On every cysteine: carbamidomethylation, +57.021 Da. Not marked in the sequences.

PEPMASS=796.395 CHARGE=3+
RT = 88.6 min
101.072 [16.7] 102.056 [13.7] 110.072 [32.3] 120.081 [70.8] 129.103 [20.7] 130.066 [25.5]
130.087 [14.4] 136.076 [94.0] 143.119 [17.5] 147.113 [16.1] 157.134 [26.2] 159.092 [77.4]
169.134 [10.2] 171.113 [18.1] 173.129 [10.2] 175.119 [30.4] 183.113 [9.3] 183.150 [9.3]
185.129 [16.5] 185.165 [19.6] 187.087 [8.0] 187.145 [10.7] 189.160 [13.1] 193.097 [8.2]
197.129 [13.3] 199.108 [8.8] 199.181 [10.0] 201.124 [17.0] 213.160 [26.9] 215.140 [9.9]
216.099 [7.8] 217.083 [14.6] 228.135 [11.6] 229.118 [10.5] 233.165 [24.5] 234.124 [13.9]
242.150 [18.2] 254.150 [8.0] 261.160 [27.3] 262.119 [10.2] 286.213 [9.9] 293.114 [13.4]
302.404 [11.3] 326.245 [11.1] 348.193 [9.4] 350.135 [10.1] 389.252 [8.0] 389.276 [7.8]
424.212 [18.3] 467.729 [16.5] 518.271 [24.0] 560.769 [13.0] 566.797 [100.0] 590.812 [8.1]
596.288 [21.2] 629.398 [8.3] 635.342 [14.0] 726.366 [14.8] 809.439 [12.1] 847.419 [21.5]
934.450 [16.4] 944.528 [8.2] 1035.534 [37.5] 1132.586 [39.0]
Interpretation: ALYEGYATVTDAPPECFLTLR
Match probability: 0.90
Monoisotopic mass: 2386.1515 Da
Bonds covered: 7 of 20
Organism: Homo sapiens
Observed mass: 2386.163 Da
Assignments:
102.06  imm(E)
120.08  imm(F)
136.08  imm(Y)
157.13  a2
175.12  y1
185.13  b2
348.19  b3
350.14  int. YEG
389.25  y3
518.27  y8^2+
566.80  y9^2+
809.44  y6
1035.53  y8
1132.59  y9

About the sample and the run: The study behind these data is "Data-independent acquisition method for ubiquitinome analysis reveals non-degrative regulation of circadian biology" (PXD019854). The sample derives from Homo sapiens. Peptides were produced with trypsin as the protease. Spectra were acquired by HCD fragmentation; the instrument was Q Exactive.